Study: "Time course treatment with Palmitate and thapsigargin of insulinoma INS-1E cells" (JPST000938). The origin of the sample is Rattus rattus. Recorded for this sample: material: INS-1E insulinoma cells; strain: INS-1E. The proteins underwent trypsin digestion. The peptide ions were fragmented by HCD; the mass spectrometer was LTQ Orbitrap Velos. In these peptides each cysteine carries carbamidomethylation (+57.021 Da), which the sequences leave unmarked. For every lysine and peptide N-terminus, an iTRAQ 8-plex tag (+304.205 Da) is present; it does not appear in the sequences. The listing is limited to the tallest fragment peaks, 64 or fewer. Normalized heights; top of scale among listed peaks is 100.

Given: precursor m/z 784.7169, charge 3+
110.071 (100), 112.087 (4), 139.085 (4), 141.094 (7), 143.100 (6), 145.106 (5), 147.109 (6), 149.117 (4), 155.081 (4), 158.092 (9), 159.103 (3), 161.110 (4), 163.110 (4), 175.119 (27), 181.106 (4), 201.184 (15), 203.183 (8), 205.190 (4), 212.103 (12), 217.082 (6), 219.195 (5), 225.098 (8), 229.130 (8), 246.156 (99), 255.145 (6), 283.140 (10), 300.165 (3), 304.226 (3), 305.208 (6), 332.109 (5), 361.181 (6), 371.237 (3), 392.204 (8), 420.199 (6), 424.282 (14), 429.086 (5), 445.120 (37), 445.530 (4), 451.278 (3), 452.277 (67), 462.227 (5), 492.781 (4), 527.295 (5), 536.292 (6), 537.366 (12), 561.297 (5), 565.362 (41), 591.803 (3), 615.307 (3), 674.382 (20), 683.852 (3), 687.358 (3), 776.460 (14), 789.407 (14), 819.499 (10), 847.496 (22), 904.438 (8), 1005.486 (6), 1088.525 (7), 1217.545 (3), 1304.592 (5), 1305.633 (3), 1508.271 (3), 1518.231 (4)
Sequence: FLPGGAHSEM[+15.9949]TDDLVTDAR
Chance of being right: 99%
Molecular formula: C93[13C]7H158N27[15N]O35S
Calculated monoisotopic mass: 2351.1370 Da
Error: -3.5 ppm
Share of listed intensity explained: 77%
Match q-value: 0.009
Source protein: FAD-linked sulfhydryl oxidase ALR (Gfer, Q63042)
Protein positions: 18-36
Stretches of unproven order: P3-G5, E9-M10
Peak identities: [(175.119, "y1 +R"), (246.156, "y2 +A"), (361.181, "y3 +D"), (462.227, "y4 +T"), (561.297, "y5 +V"), (674.382, "y6 +L"), (789.407, "y7 +D"), (904.438, "y8 +D"), (1005.486, "y9 +T"), (452.277, "b1 +F"), (565.362, "b2 +L"), (776.460, "b5 +PGG"), (847.496, "b6 +A"), (492.781, "b7 2+ +H"), (536.292, "b8 2+ +S"), (158.092, "y1-NH3"), (229.130, "y2-NH3"), (1088.525, "y10-CH4SO"), (1217.545, "y11-CH4SO"), (1304.592, "y12-CH4SO"), (527.295, "b8-H2O 2+"), (424.282, "a1"), (537.366, "a2"), (819.499, "a6"), (155.081, "internal-PG"), (212.103, "internal-PGG"), (217.082, "internal-SE"), (225.098, "internal-HS"), (283.140, "internal-PGGA"), (332.109, "internal-TDD"), (420.199, "internal-PGGAH"), (110.071, "imm(H)"), (112.087, "imm(R-NH3)"), (305.208, "cleaved tag")]